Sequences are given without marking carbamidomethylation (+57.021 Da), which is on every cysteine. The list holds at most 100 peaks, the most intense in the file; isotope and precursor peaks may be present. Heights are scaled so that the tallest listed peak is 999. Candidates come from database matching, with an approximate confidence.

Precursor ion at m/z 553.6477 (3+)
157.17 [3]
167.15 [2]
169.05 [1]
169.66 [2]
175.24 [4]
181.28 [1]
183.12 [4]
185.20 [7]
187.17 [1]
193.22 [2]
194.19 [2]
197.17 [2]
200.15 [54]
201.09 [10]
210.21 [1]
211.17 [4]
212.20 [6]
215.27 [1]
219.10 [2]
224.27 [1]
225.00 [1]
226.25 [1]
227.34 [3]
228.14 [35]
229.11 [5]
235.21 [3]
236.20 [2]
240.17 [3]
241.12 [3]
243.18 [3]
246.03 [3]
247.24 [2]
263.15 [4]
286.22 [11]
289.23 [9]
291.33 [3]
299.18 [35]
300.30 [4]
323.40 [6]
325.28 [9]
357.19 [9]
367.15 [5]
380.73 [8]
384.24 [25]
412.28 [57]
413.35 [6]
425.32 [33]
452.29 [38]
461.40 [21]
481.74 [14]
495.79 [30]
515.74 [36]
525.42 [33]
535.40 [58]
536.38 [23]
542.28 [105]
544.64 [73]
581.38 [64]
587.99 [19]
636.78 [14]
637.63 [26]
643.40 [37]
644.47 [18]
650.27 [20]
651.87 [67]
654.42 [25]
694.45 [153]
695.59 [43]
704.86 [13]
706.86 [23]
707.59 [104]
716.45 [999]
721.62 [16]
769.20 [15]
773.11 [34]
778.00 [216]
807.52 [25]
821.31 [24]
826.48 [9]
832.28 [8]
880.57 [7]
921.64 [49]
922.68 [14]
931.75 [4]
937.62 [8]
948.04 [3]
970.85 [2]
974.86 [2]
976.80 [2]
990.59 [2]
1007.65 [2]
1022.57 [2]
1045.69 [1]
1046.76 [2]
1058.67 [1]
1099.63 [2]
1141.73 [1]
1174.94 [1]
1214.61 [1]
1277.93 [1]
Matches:
1. NIEQQGLLTEELK[+8.0142]K[+8.0142]	likely, 70%
2. something unlisted	long shot, 30%
Identified fragments: 716.45 y12++, 707.59 y12-H2O++, 651.87 y11++, 200.15 a2, 228.14 b2, 773.11 y13++

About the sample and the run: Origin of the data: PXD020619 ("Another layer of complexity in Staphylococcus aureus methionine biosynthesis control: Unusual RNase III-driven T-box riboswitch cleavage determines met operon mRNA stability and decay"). Sample source (organism): Staphylococcus aureus subsp. aureus str. Newman. Experimental condition: strain: Newman; material: cells; medium: chemically defined medium without methionine; treatment: methionine addition after methionine deprivation; dose: 10 mM methionine. The enzyme used for digestion was trypsin. Fragment tolerance: 0.5 m/z.